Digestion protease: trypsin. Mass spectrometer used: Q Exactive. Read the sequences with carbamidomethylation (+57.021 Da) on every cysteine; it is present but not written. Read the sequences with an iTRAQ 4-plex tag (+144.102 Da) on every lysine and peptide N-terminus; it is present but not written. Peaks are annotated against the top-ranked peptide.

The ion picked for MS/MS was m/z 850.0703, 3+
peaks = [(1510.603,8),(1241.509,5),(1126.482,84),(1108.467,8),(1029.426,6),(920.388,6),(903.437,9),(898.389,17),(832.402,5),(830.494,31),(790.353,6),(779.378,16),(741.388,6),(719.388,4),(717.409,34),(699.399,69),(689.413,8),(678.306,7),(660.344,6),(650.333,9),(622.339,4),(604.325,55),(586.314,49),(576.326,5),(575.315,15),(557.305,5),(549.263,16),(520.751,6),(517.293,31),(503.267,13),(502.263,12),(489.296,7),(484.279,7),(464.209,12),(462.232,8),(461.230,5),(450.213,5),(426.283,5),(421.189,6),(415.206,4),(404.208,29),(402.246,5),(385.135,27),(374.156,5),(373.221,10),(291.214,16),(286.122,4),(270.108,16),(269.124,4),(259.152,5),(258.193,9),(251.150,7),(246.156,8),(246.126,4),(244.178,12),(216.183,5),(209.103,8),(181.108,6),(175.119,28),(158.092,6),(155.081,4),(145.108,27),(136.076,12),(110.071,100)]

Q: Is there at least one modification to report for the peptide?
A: The answer is no.

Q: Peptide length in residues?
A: Residue count: 22.

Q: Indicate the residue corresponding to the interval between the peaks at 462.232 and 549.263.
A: The observed gap, 87.031, agrees with the residue mass of serine (S), 87.032.

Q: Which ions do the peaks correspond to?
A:
175.119	y(1)+
462.232	y(4)+
549.263	y(5)+
678.306	y(6)+
421.189	y(7)++
898.389	y(8)+
1029.426	y(9)+
1126.482	y(10)+
1241.509	y(11)+
1510.603	y(14)+
244.178	b(1)+
404.208	b(2)+
517.293	b(3)+
604.325	b(4)+
717.409	b(5)+
830.494	b(6)+
484.279	b(7)++
158.092	y(1)-NH3+
1108.467	y(10)-H2O+
586.314	b(4)-H2O+
699.399	b(5)-H2O+
216.183	a(1)+
489.296	a(3)+
576.326	a(4)+
689.413	a(5)+
155.081	int PG
181.108	int HA-CO
209.103	int HA
251.150	int LH
270.108	int PGD
286.122	int PMG
385.135	int PGDD
110.071	imm(H)
136.076	imm(Y)
145.108	tag ion

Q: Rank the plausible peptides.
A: VCISILHAPGDDPMGYESSAER (prob. 99%)